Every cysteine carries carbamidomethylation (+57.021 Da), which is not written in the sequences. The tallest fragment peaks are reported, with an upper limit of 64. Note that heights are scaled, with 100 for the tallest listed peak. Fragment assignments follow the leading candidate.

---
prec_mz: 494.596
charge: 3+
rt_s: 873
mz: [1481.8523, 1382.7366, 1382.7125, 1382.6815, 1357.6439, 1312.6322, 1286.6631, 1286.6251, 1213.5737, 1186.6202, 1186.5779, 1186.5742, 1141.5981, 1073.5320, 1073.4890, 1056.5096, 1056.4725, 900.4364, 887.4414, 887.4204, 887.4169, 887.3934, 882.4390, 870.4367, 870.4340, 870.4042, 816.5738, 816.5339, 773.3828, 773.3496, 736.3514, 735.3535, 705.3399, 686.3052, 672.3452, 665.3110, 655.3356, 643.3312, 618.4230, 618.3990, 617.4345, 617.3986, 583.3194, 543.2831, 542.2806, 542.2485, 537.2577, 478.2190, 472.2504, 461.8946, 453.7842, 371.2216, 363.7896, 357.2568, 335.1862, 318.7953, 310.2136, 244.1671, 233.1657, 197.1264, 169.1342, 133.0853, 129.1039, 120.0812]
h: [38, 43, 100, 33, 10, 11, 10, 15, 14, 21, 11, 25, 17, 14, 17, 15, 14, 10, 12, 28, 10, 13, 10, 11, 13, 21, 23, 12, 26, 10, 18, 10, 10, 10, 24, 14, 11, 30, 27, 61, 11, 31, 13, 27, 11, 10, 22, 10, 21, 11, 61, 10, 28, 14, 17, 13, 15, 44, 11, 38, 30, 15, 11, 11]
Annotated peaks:
- a2, 169.1342
- b2, 197.1264
- int PVL, 310.2136
- y3, 335.1862
- y4, 472.2504
- y9^2, 537.2577
- y5, 543.2831
- y11^2, 643.3312
- y7, 773.3828
- y8-NH3, 870.4042
- y8, 887.4204
- y9-NH3, 1056.4725
- y9, 1073.4890
- y10, 1186.5779
- y12, 1382.7125
Ranked matches:
#1 VPVLWNTEAHSTK: very high
PTMs: none
Formula: C67H104N18O20
Share of listed intensity explained: 32%
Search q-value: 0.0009
Species: Penaeus vannamei
Measured neutral mass: 1480.766 Da

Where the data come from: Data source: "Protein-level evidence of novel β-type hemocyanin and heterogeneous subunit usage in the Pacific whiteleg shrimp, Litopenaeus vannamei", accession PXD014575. The sample was obtained from Penaeus vannamei. Conditions of this sample: material: hemolymph. Proteolysis was carried out with trypsin. MS/MS acquired on TripleTOF 5600.